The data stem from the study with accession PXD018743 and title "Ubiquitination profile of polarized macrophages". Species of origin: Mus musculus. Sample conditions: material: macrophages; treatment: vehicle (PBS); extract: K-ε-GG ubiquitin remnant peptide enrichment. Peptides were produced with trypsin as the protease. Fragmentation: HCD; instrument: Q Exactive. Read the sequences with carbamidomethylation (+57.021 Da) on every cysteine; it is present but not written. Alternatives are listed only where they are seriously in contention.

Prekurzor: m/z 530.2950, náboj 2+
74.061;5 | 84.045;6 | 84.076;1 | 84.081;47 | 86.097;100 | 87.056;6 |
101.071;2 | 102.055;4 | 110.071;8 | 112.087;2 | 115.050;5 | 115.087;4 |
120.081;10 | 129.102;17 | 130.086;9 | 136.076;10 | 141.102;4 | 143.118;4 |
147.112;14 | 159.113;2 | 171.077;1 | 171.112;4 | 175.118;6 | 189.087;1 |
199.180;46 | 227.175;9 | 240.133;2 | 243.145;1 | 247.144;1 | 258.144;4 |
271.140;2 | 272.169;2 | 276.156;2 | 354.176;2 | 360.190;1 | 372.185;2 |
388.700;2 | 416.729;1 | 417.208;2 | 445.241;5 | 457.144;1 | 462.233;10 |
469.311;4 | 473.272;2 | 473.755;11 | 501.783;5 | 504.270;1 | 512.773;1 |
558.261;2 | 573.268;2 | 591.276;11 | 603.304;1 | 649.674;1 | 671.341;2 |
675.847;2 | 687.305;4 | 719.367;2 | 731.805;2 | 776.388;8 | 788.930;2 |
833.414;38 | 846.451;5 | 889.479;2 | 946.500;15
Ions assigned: imm(E-H2O) 84.05, imm(K-NH3) 84.08, imm(L/I) 86.10, imm(E) 102.06, y1-H2O 129.10, y1-NH3 130.09, y1 147.11, a2 199.18, b2 227.18, y2-H2O 258.14, y2 276.16, internal K[GG]E-H2O 354.18, internal K[GG]E 372.19, y5++ 417.21, y3 462.23, b3 469.31, y6++ 473.76, y4-H2O 573.27, y4 591.28, internal K[GG]EWE 687.31, y5 833.41, y6 946.50
Matches:
  LLK[GG]EWEK (99%)
PTMs: a diglycine remnant of ubiquitin on K3
Theoretical neutral mass: 1058.5760 Da
Explained intensity: 73%
Cleavages seen: 6 of 6
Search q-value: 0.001
Protein: Threonine--tRNA ligase 1, cytoplasmic (Tars1, Q9D0R2)
Residues: 306-312
Taxon: Mus musculus